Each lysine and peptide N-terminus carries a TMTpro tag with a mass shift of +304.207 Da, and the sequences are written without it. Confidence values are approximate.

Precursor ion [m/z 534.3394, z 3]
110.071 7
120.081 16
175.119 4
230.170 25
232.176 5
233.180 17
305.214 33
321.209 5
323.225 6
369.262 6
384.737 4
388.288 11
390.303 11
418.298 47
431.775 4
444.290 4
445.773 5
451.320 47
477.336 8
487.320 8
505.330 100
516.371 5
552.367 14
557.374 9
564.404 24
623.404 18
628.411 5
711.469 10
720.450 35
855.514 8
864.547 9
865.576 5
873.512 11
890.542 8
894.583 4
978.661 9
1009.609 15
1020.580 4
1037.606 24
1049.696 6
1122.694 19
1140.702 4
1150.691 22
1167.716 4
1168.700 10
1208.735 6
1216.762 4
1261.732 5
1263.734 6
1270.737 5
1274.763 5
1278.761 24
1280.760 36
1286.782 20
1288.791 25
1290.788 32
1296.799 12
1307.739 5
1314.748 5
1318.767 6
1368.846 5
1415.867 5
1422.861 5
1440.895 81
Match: RIATGSFLK, 0.99
Elemental formula: C61[13C]14H127N15[15N]4O18; Theoretical neutral mass: 1599.9958 Da; Precursor error: +0.4 ppm; Cleavages seen: 6 of 8; Taxon: Mus musculus; Neutral mass: 1599.996 Da
Marked peaks: 120.081 imm(F) | 305.214 tag ion | 323.225 b3++ | 445.773 b6++ | 451.320 y1 | 557.374 b2-NH3 | 564.404 y2 | 628.411 b3-NH3 | 711.469 y3 | 855.514 y5 | 873.512 b6-NH3 | 890.542 b6 | 1009.609 y7-H2O | 1020.580 b7-NH3 | 1037.606 b7 | 1122.694 y8-H2O | 1140.702 y8 | 1150.691 b8

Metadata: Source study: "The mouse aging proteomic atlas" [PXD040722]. This one is from Mus musculus. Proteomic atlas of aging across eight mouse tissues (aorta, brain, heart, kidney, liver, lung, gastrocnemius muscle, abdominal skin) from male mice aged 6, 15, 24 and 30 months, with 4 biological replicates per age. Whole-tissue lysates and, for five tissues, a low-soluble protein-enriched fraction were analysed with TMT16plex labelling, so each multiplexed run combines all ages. Digestion was done with trypsin. Spectrometer: Orbitrap Fusion Lumos.